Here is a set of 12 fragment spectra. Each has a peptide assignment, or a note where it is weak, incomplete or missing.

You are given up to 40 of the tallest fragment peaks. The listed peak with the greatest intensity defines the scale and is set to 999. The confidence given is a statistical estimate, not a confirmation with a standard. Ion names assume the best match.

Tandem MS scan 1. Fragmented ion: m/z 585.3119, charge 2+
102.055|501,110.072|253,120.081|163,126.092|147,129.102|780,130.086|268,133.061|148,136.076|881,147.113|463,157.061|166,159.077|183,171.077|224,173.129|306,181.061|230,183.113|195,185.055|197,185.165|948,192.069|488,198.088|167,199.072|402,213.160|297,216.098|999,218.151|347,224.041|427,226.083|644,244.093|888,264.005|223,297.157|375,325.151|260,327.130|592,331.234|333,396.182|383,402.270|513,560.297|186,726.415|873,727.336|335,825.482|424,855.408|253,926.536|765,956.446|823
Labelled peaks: 216.098 is a2; 244.093 is b2; 726.415 is y8; 129.102 is y1-H2O; 926.536 is y10; 226.083 is b2-H2O; 327.130 is b3-H2O; 402.270 is y4; 102.055 is Imm-E; 147.113 is y1; 825.482 is y9; 218.151 is y2; 331.234 is y3; 130.086 is y1-NH3; 325.151 is int VGN[Ammonia-loss]A
Best candidate: NETVGN[Ammonia-loss]AVALAK, probability 70%

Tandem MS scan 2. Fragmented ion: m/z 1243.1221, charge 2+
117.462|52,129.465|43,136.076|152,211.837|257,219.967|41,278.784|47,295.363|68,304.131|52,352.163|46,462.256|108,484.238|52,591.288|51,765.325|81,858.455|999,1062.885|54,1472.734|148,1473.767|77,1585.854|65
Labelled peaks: 858.455 is y8; 136.076 is Imm-Y; 1472.734 is y14; 462.256 is y4; 1585.854 is y15; 304.131 is b3-H2O; 484.238 is int PVAES; 591.288 is y5
Best candidate: GTYASYSAVISDAELVPVAESVEK, probability 60%

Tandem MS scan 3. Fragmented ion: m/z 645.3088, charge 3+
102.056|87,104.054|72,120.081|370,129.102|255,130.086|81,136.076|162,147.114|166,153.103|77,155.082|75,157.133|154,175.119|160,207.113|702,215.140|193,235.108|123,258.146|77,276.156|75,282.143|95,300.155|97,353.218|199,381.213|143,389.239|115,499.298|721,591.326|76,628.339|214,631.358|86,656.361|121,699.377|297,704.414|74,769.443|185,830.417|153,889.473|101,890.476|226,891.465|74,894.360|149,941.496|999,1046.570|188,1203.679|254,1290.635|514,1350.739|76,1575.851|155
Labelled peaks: 941.496 is y9; 207.113 is a2; 120.081 is Imm-F; 129.102 is y1-H2O; 769.443 is y7; 147.114 is y1; 894.360 is b9; 381.213 is int LN[Ammonia-loss]GI; 235.108 is b2; 656.361 is y6; 389.239 is y3; 102.056 is Imm-E; 130.086 is y1-NH3; 258.146 is y2-H2O; 276.156 is y2
Best candidate: SFNDTTGNGVGDLN[Ammonia-loss]GIIEK, probability 40%

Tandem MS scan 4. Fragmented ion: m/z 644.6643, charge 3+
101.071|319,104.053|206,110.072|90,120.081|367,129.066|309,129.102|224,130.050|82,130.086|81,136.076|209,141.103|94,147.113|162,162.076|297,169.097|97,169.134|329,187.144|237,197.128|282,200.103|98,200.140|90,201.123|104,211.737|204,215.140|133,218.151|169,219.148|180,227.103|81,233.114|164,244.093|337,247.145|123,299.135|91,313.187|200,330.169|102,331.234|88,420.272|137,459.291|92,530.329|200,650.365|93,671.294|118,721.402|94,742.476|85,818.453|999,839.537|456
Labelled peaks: 818.453 is y7; 120.081 is Imm-F; 197.128 is b2-H2O; 187.144 is a2; 215.140 is b2; 671.294 is int PESLED; 330.169 is b3; 721.402 is y6; 650.365 is y5
Best candidate: TIDPESLEDIPANFTIR via the M+1 peak, probability 90%

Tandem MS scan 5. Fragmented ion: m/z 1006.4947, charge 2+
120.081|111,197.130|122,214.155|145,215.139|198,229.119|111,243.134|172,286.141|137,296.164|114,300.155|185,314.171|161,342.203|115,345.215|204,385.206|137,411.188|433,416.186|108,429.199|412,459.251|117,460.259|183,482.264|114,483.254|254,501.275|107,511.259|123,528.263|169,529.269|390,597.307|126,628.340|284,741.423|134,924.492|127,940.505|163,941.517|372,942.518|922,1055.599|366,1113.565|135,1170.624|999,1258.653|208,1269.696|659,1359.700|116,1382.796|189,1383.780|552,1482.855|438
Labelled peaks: none
Best candidate: unknown

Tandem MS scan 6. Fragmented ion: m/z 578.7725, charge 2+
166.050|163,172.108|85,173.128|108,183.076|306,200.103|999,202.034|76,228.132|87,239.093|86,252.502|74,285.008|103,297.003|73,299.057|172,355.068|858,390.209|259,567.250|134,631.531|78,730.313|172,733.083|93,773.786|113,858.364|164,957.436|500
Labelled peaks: 200.103 is b2; 957.436 is y8; 183.076 is b2-NH3; 730.313 is b6; 172.108 is a2
Best candidate: AQSQWEALSH, probability 55%

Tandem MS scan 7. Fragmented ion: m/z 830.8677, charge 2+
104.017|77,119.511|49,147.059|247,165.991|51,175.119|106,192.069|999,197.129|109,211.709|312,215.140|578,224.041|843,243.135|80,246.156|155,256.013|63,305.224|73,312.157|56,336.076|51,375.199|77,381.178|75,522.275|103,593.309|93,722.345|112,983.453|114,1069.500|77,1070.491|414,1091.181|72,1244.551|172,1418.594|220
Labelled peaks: 215.140 is a2; 1070.491 is y9; 1418.594 is y12; 1244.551 is y10; 246.156 is y2; 983.453 is y8; 722.345 is y6; 175.119 is y1; 522.275 is y4; 593.309 is y5; 243.135 is b2; 375.199 is y3; 312.157 is b3-H2O
Best candidate: EISSC[+71.0371]SNFEAFQ[+0.9840]AR, probability 90%

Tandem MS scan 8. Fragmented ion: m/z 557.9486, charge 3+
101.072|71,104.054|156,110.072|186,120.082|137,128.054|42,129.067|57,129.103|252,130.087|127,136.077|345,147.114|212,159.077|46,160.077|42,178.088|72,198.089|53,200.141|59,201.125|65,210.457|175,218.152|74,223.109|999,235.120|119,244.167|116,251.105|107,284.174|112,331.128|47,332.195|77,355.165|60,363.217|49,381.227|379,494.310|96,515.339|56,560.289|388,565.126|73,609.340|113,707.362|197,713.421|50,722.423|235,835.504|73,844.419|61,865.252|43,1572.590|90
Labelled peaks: 223.109 is a2; 381.227 is y3; 136.077 is Imm-Y; 129.103 is y1-H2O; 722.423 is y6; 147.114 is y1; 110.072 is Imm-H; 130.087 is y1-NH3; 235.120 is int PH; 609.340 is y5; 284.174 is y2; 251.105 is b2; 494.310 is y4; 835.504 is y7; 101.072 is Imm-Q; 363.217 is y3-H2O; 331.128 is int TND
Best candidate: SYTNDQQILDLPHK, probability 99%

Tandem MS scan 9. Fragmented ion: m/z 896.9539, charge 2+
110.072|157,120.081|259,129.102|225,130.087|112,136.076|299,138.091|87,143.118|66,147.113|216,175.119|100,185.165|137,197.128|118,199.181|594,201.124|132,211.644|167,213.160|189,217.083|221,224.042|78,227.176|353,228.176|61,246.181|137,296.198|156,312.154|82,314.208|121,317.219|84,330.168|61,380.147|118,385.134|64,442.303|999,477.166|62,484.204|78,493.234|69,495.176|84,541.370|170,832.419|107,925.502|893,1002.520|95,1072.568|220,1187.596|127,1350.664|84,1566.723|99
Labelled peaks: 442.303 is y4; 925.502 is y9; 199.181 is a2; 227.176 is b2; 136.076 is Imm-Y; 120.081 is Imm-F; 129.102 is y1-H2O; 217.083 is int SE; 1072.568 is y10; 147.113 is y1; 541.370 is y5; 296.198 is b3-H2O; 246.181 is y2; 201.124 is int LS; 1187.596 is y11; 314.208 is b3; 197.128 is int VP; 380.147 is int SEY; 130.087 is y1-NH3; 1566.723 is y14; 495.176 is int SEYD; 1350.664 is y12; 312.154 is int DVP; 484.204 is int PGDDV; 385.134 is int PGDD; 330.168 is int LSE
Best candidate: LLSEYDFPGDDVPVVK, probability 99%

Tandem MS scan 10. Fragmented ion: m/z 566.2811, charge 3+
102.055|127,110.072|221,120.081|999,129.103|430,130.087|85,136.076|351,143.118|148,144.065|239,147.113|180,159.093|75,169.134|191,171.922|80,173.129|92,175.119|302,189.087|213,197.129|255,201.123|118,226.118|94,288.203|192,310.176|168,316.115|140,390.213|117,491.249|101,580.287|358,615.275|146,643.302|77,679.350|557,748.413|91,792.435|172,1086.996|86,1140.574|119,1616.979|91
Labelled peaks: 679.350 is y5; 580.287 is y4; 136.076 is Imm-Y; 175.119 is y1; 189.087 is a2; 792.435 is y6; 1140.574 is y9; 390.213 is y3; 159.093 is Imm-W
Best candidate: DTGSPVYNAIVW[Trp->Kynurenin]QSR, probability 40%

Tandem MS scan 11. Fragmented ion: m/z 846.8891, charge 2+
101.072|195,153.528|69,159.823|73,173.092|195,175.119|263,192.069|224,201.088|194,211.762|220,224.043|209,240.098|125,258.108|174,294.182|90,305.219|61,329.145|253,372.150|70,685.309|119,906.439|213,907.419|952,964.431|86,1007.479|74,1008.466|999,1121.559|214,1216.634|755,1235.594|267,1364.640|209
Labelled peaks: 1008.466 is y8; 907.419 is y7; 1235.594 is y10; 175.119 is y1; 329.145 is b3; 1121.559 is y9; 1364.640 is y11; 101.072 is Imm-Q; 173.092 is a2; 201.088 is b2; 258.108 is int EQ; 240.098 is int EQ-H2O; 685.309 is b6; 372.150 is int QEN
Best candidate: AEQENITPQ[Deamidated]EYVDR, probability 90%

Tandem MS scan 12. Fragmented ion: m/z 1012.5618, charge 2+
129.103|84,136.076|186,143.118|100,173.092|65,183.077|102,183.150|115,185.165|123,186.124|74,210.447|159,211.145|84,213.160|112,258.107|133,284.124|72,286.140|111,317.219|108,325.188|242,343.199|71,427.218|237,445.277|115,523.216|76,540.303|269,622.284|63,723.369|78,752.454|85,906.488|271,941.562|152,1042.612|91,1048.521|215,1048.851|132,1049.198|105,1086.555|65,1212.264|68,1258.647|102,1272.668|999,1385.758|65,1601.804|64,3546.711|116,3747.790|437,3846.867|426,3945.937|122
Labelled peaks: none
Best candidate: no peptide assigned

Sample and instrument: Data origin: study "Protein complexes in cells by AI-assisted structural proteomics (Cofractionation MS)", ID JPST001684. Biological source: Bacillus subtilis subsp. subtilis str. 168. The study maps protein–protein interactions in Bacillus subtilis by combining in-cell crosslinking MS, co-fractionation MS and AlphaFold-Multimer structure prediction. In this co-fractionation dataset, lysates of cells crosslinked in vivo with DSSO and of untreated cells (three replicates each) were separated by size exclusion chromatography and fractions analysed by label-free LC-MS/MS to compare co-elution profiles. enzyme=trypsin. Recorded on Q Exactive.